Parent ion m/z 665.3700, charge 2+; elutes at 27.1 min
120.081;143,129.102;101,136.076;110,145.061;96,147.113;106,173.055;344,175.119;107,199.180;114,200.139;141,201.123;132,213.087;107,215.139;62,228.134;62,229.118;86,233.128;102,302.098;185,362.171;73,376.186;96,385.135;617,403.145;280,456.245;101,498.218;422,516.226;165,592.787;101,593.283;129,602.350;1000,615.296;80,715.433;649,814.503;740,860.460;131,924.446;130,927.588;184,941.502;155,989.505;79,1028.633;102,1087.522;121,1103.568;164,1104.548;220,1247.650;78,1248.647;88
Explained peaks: 147.113 = y1 +K; 602.350 = y6; 715.433 = y7 +I; 814.503 = y8 +V; 927.588 = y9 +L; 1028.633 = y10 +T; 173.055 = b1 +(+43.01)-E; 302.098 = b2 +E; 403.145 = b3 +T; 516.226 = b4 +L; 615.296 = b5 +V; 129.102 = y1-H2O; 385.135 = b3-H2O; 498.218 = b4-H2O; 145.061 = a1; 215.139 = int. TL; 456.245 = int. PSTGI
Proposed peptide: (+43.01)-EETLVIPSTGIK
Posterior probability: 99%
Molecular formula: C58H100N14O21
Calculated monoisotopic mass: 1328.7187 Da
Mass error: +5.0 ppm
Protein: Protein LTV1 homolog (LTV1, Q96GA3)
Organism: Homo sapiens
Order not shown by the fragments: P7-I11

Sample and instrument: Sample origin: Homo sapiens. Sample conditions: run type: fraction series; strain: HEK293; material: cells; fraction: 03. Proteolysis was carried out with trypsin. Fragmented by HCD.